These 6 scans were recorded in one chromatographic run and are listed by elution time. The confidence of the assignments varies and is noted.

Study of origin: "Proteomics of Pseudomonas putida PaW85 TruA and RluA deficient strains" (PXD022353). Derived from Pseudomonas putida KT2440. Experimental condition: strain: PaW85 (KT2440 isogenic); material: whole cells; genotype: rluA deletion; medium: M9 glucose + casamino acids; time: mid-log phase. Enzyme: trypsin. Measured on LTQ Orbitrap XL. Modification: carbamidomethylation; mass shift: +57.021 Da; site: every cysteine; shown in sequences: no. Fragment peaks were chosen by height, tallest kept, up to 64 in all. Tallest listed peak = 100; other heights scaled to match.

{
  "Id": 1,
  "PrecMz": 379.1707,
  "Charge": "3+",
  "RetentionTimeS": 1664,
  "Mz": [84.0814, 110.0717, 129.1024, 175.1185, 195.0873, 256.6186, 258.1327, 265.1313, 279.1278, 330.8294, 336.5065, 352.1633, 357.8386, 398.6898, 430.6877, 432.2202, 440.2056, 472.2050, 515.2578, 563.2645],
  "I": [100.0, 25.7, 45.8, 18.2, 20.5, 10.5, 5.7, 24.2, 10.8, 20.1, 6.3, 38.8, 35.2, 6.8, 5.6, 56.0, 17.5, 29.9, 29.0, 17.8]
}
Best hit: KM[+15.9949]SGHM[+15.9949]GAER
Estimated confidence: 0.90
Modifications: oxidation on M2 and oxidation on M6
Backbone bonds with an ion: 4 of 9
Protein: Large ribosomal subunit protein uL3 (rplC, Q88QN5)
Species: Pseudomonas putida
Fragment assignments: y1 175.12 | y4 432.22 | y8²⁺ 430.69 | b5²⁺ 279.13 | y5-CH4SO 515.26 | y8-CH4SO²⁺ 398.69 | p-CH4SO³⁺ 357.84 | immonium K-NH3 84.08 | immonium H 110.07

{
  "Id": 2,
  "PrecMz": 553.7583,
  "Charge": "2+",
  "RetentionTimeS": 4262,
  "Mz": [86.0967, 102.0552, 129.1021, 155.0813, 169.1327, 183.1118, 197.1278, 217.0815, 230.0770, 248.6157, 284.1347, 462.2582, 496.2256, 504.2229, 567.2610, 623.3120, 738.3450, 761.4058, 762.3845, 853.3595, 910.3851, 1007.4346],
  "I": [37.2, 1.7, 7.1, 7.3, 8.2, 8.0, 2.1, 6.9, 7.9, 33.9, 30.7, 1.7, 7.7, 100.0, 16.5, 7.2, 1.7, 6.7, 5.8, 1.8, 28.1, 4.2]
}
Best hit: VPGDDAEFTR
Estimated confidence: 0.99
Modifications: none
Backbone bonds with an ion: 5 of 9
Protein: N-succinyl-L,L-diaminopimelate aminotransferase alternative (dapC, Q88MI3)
Species: Pseudomonas putida
Fragment assignments: y5 623.31 | y6 738.35 | y7 853.36 | y8 910.39 | y9 1007.43 | y9²⁺ 504.22 | b2 197.13 | a2 169.13 | internal-PG 155.08 | immonium E 102.06

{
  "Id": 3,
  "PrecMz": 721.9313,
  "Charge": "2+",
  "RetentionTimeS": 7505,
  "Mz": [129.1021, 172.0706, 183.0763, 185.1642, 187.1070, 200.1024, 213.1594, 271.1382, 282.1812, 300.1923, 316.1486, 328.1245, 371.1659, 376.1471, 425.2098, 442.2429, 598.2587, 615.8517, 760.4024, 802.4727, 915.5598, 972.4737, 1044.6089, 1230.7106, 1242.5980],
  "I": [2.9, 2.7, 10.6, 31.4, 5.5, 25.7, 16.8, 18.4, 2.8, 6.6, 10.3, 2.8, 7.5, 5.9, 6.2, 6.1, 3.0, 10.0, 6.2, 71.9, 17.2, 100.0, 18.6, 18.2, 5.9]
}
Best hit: LVSVELPTTISRK
Estimated confidence: 0.90
Modifications: none
Backbone bonds with an ion: 5 of 12
Protein: Elongation factor P (efp, Q88LS0)
Species: Pseudomonas putida
Fragment assignments: y7 802.47 | y8 915.56 | y9 1044.61 | y11 1230.71 | y11²⁺ 615.85 | b2 213.16 | b3 300.19 | y1-H2O 129.10 | b3-H2O 282.18 | a2 185.16 | internal-VS 187.11 | internal-SVE 316.15

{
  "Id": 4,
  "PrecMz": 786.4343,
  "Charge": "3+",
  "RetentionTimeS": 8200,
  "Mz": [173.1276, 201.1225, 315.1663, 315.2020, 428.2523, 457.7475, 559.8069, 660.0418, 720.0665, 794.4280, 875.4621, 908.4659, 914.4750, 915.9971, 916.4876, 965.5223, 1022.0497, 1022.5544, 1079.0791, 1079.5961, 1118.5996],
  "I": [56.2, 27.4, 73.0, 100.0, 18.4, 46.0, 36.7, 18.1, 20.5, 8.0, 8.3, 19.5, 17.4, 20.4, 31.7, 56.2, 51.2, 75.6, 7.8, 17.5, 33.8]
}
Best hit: SLNIVDKVIQEPLGGAHRDPAK
Estimated confidence: 0.90
Modifications: none
Backbone bonds with an ion: 8 of 21
Protein: Acetyl-coenzyme A carboxylase carboxyl transferase subunit alpha (accA, Q88MG4)
Species: Pseudomonas putida
Fragment assignments: y3 315.20 | y7 794.43 | y9 908.47 | y11 1118.60 | y11²⁺ 559.81 | y17²⁺ 916.00 | y18²⁺ 965.52 | y20²⁺ 1079.08 | b2 201.12 | b3 315.17 | b4 428.25 | b19²⁺ 1022.05 | a2 173.13 | b19²⁺+i 1022.55

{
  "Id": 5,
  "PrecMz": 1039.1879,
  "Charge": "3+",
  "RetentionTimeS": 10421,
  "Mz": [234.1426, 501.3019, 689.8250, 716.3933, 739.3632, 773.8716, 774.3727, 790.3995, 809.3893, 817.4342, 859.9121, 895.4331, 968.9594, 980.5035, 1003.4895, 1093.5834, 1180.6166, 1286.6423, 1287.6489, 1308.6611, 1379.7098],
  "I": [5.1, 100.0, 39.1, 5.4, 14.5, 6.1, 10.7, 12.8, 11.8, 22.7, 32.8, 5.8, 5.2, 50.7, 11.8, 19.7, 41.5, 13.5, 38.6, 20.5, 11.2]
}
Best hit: YIWEVAHHDLNVSATAQSLYTSQPGISK
Estimated confidence: 0.90
Modifications: none
Backbone bonds with an ion: 11 of 27
Protein: Transcriptional dual regulator / CysB-O-acetyl-L-serine (cysB, Q88KG3)
Species: Pseudomonas putida
Fragment assignments: y2 234.14 | y5 501.30 | y7 716.39 | y8 817.43 | y9 980.50 | y10 1093.58 | y11 1180.62 | y12 1308.66 | y13 1379.71 | b11²⁺ 689.83 | b12²⁺ 739.36 | b13-H2O²⁺ 773.87 | b13-NH3²⁺ 774.37 | b14-H2O²⁺ 809.39 | b15-H2O²⁺ 859.91 | b16-H2O²⁺ 895.43 | b18-NH3²⁺ 1003.49

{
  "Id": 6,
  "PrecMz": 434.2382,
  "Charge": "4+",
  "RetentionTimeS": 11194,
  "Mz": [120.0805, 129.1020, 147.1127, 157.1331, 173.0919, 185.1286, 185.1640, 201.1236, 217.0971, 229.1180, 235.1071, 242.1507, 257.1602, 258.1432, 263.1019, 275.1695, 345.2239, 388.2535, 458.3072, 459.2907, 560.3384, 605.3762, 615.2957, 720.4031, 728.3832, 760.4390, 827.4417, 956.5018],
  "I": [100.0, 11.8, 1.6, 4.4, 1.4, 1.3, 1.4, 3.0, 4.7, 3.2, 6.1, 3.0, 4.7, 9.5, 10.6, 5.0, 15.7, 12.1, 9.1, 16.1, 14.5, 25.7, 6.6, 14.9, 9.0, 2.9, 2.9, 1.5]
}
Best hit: IKDEELVEAFTALQK
Estimated confidence: 0.75
Other candidates: LKDEELVEAFTALQK (0.25)
Leucine and isoleucine cannot be told apart here.
Fragment assignments, assuming the first: y1 147.11 | y2 275.17 | y3 388.25 | y4 459.29 | y5 560.34 | b5 615.30 | b6 728.38 | b7 827.44 | b8 956.50 | y1-H2O 129.10 | y2-H2O 257.16 | y2-NH3 258.14 | y7-H2O 760.44 | internal-AL-CO 157.13 | internal-TA 173.09 | internal-AL 185.13 | internal-VE-CO 201.12 | internal-VE 229.12 | internal-LQ 242.15 | immonium F 120.08
Probable co-eluting peptide: FDFLGLR/2 at m/z 434.24, with b2 263.10 | y3 345.22 | y4 458.31 | y5 605.38 | y6 720.40